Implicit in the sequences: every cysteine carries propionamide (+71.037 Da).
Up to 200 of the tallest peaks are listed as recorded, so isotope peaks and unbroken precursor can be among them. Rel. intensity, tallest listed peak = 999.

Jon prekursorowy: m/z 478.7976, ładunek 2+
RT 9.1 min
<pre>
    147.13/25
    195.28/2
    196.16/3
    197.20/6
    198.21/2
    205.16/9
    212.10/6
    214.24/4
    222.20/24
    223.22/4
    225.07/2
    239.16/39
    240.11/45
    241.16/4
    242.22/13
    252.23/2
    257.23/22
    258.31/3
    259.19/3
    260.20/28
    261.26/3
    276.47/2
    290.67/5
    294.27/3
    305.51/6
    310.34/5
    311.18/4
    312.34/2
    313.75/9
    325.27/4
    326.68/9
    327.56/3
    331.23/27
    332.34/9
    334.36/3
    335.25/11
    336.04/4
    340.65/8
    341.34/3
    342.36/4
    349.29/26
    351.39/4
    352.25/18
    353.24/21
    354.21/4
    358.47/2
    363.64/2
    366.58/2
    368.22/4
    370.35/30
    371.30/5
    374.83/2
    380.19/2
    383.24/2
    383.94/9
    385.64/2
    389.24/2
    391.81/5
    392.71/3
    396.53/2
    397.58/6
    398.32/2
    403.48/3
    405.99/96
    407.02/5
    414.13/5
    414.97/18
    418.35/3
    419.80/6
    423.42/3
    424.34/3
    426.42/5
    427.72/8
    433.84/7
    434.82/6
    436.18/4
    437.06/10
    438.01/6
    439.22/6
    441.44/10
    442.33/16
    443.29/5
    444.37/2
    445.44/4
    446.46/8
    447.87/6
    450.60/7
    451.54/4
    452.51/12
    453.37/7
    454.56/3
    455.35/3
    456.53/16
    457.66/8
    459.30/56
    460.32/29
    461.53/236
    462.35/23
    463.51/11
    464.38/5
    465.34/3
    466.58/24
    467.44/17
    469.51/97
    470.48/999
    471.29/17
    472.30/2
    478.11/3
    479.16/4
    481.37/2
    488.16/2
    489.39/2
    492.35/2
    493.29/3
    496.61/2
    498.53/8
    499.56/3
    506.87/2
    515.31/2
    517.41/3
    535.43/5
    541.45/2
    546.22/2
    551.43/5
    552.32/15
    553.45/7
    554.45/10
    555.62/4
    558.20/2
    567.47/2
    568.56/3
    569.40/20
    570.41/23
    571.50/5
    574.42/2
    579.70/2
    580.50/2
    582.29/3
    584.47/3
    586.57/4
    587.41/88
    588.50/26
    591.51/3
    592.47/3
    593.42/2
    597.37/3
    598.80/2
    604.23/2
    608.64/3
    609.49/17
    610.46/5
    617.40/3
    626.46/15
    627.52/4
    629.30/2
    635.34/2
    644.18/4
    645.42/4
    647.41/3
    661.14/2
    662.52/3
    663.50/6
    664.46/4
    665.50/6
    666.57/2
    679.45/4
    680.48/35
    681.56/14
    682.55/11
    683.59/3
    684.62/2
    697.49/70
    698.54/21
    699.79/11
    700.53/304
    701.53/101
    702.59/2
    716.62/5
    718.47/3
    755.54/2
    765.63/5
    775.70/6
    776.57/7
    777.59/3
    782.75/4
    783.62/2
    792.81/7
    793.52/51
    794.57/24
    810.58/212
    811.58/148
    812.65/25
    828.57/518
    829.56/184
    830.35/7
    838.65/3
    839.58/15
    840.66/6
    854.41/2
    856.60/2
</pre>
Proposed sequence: KQIQQALK (prob. 0.99)
Mods: none
Formula: C42H77N13O12
Theoretical neutral mass: 955.5815 Da
Error: -0.9 ppm
Bonds covered: 7 of 7
Peak identities: y1 at 147.13, y2 at 260.20, y3 at 331.23, y4 at 459.30, y5 at 587.41, y6 at 700.53, y7 at 828.57, b2 at 257.23, b3 at 370.35, b6 at 697.49, b7 at 810.58, b7^2+ at 405.99, y5-H2O at 569.40, y5-NH3 at 570.41, b2-H2O at 239.16, b2-NH3 at 240.11, b3-NH3 at 353.24, b6-NH3 at 680.48, b7-NH3 at 793.52, precursor-H2O^2+ at 469.51, b3-NH3 13C at 354.21, b3 13C at 371.30, y5-NH3 13C at 571.50, y5 13C at 588.50, b6-NH3 13C at 681.56, b6 13C at 698.54, y6 13C at 701.53, b7-NH3 13C at 794.57, y7 13C at 829.56

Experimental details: Sample conditions: run type: fraction series; organism: Methanosaeta and Candidatus Velamenicoccus archaeovorus (enrichment culture); material: cells; medium: methanogenic medium with limonene as carbon source; fraction: gel slice 10. The digesting enzyme was trypsin. For these measurements the instrument was LTQ Orbitrap Velos and fragmentation was done by CID. Low-resolution MS/MS; allow 0.5 m/z on fragment masses.